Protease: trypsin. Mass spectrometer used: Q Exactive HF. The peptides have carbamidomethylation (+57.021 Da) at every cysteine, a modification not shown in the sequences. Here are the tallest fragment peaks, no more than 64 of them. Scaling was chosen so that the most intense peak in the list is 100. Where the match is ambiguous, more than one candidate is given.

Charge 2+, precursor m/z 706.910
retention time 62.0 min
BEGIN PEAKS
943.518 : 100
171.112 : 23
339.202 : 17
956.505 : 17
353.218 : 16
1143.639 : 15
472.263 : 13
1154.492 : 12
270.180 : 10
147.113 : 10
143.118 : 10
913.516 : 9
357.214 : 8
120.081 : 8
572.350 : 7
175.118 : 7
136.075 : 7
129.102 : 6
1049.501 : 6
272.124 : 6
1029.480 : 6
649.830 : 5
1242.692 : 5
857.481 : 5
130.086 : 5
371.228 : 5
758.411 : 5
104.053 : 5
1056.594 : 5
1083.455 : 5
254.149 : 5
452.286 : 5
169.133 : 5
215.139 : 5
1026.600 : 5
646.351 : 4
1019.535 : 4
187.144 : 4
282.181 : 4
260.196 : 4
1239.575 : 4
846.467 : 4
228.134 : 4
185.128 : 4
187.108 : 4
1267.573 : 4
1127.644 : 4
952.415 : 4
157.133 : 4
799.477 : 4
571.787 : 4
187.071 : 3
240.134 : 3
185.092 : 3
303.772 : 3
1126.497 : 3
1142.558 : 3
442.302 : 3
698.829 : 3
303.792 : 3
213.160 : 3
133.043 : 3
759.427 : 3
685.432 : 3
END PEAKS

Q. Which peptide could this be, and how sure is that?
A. AVVSLPSITEIQR - 0.99

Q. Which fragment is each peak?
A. 943.518 (y8), 171.112 (b2), 339.202 (b4-18), 1143.639 (y10), 472.263 (y8(2+)), 270.180 (b3), 143.118 (a2), 357.214 (b4), 175.118 (y1), 1242.692 (y11), 1056.594 (y9), 452.286 (b5-18), 215.139 (int(IT)), 646.351 (y5), 187.144 (int(IT-28)), 846.467 (y7), 187.108 (int(VS)), 185.092 (int(PS)), 759.427 (y6)